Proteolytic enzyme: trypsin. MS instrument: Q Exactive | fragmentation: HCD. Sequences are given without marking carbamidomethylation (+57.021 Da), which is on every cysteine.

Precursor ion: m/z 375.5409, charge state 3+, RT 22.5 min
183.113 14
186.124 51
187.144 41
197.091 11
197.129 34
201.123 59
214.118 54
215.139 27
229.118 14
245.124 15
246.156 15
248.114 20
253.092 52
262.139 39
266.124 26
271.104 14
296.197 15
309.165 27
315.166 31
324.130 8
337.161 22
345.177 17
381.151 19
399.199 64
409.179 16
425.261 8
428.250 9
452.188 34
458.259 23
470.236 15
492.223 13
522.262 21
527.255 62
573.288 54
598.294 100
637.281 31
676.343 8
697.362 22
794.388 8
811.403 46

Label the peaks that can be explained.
{"y2": 262.139, "y3": 399.199, "y4": 470.236, "y5": 527.255, "y6": 598.294, "y7": 697.362, "y8": 811.403, "b2": 215.139, "b4": 428.250, "y8-NH3": 794.388, "b2-H2O": 197.129, "b3-H2O": 296.197, "a2": 187.144, "TV-H2O internal": 183.113, "VN-CO internal": 186.124, "TV internal": 201.123, "VN internal": 214.118, "HD internal": 253.092, "GAH internal": 266.124, "TVN internal": 315.166, "AHD internal": 324.130, "AGAH internal": 337.161, "GAHD internal": 381.151}

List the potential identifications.
ITVNVAGAHDK (confidence 99%)

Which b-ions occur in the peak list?
b2 and b4.

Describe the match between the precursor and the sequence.
m/z (calc) = 375.5401; error = +2.0 ppm.

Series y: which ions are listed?
y2, y3, y4, y5, y6, y7 and y8.